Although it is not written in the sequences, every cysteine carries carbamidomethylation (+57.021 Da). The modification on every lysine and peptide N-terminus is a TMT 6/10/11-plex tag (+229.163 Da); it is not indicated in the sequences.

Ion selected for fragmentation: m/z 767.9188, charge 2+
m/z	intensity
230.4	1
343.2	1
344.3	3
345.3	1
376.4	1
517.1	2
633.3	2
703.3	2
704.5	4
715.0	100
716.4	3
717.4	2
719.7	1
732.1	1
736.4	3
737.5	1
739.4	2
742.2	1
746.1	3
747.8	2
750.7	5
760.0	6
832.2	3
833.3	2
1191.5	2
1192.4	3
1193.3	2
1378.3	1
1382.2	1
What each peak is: 344.3: b_1 +N
Suggested sequence: NPFDEAQQK
Chance of being right: 90%
Formula: C62[13C]8H109N15[15N]2O21
Theoretical neutral mass: 1533.8193 Da
Error: +2.4 ppm
Bond coverage: 1 of 8
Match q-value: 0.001
Source protein: Ribosomal oxygenase 2 (Riox2, Q8CD15)
Protein's organism: Mus musculus
Neutral mass: 1533.823 Da
Order not fixed by the main ion series: P2-K9

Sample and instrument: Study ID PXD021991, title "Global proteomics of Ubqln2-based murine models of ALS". Species listed for the study: Homo sapiens and Mus musculus. The sample: material: hippocampus; tmt channels: Ubqln2 knockout and wild type littermates mixed; method: TMT10-plex SPS-MS3, Orbitrap Fusion; fraction: 6. The digest was prepared with trypsin. Note that fragmentation was by CID. Fragment m/z values are accurate only to about 0.5.